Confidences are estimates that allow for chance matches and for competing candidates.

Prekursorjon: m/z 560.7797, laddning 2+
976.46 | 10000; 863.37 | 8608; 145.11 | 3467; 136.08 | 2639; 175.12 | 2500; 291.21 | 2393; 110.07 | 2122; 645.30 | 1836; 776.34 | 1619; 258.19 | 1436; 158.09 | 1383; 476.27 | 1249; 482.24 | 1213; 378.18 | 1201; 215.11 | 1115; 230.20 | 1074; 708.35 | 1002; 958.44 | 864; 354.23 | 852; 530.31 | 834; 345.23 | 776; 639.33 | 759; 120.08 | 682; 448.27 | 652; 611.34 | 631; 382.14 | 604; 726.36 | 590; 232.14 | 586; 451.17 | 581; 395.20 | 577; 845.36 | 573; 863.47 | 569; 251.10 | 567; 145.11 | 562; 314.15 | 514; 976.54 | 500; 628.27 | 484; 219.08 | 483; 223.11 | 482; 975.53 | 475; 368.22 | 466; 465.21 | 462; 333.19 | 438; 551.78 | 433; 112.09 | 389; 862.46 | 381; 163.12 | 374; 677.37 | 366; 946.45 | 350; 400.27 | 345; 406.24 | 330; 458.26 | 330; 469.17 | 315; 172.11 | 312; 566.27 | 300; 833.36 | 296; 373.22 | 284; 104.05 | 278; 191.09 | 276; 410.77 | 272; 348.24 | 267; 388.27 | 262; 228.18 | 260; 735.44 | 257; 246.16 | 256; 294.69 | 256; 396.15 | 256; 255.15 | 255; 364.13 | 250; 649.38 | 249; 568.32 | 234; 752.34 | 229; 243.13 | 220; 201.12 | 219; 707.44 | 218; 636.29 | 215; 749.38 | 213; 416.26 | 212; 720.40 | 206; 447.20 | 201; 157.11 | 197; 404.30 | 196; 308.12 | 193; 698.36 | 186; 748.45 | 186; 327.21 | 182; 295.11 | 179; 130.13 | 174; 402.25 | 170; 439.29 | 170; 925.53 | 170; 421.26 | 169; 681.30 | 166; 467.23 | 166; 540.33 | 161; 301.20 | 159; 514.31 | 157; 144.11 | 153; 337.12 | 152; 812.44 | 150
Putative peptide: [iTRAQ4plex]-LSMYSYGR [secure]
Modified residues: an iTRAQ 4-plex tag on the N-terminus; Formula: C47[13C]3H77N12[15N]O14S; Mass error: -5.0 ppm; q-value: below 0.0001; Protein: Actin-like protein 7A (Actl7a, Q9QY84); Observed mass: 1119.545 Da
Annotation:
| m/z | ion |
|---|---|
| 863.37 | y7 |
| 145.11 | whole tag |
| 136.08 | imm. Y |
| 175.12 | y1 |
| 645.30 | y5 |
| 776.34 | y6 |
| 258.19 | b1 |
| 158.09 | y1-NH3 |
| 476.27 | b3 |
| 482.24 | y4 |
| 378.18 | y3-NH3 |
| 215.11 | y2-NH3 |
| 230.20 | a1 |
| 708.35 | b5-H2O |
| 345.23 | b2 |
| 639.33 | b4 |
| 448.27 | a3 |
| 611.34 | a4 |
| 382.14 | int(SMY) |
| 726.36 | b5 |
| 232.14 | y2 |
| 395.20 | y3 |
| 845.36 | y7-H2O |
| 251.10 | int(YS) |
| 628.27 | y5-NH3 |
| 219.08 | int(SM) |
| 223.11 | int(YS-CO) |
| 465.21 | y4-NH3 |
| 551.78 | prec-H2O^2 |
| 112.09 | imm. R-NH3 |
| 946.45 | b7 |
| 458.26 | b3-H2O |
| 469.17 | int(SMYS) |
| 104.05 | imm. M |
| 191.09 | int(SM-CO) |
| 364.13 | int(SMY-H2O) |
| 157.11 | y1-H2O |
| 308.12 | int(SYG) |
| 327.21 | b2-H2O |
| 295.11 | int(MY) |

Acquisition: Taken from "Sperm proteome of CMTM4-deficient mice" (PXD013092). The sample material stems from Mus musculus. Recorded for this sample: material: sperm; itraq mix: Cmtm4 knockout and wild type. The peptides result from digestion with trypsin. Instrument of acquisition: Q Exactive.